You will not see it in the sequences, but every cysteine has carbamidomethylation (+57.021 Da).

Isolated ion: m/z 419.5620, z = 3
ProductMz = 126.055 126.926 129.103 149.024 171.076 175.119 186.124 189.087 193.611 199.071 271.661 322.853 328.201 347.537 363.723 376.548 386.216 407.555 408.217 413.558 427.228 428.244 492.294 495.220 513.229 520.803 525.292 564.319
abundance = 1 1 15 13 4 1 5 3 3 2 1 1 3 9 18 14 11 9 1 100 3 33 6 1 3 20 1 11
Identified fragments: 175.12 y1+, 386.22 y4+, 193.61 y4++, 271.66 y5++, 328.20 y6++, 363.72 y7++, 428.24 y8++, 492.29 y9++, 520.80 y10++, 347.54 y10+++, 564.32 y11++, 376.55 y11+++, 525.29 y5-NH3+, 199.07 b2-H2O+, 513.23 b5-H2O+, 427.23 b8-H2O++, 189.09 a2+, 413.56 parent-H2O+++, 186.12 int. GK
Candidate sequences:
1) ESGKEALRPGGR (prob. 99%)
Calculated mass: 1255.6633 Da
Precursor mass error: +0.7 ppm
Matched intensity: 84%
Bond coverage: 9 of 11
Observed mass: 1255.664 Da

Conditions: The sample was digested using trypsin. Fragmentation technique: HCD.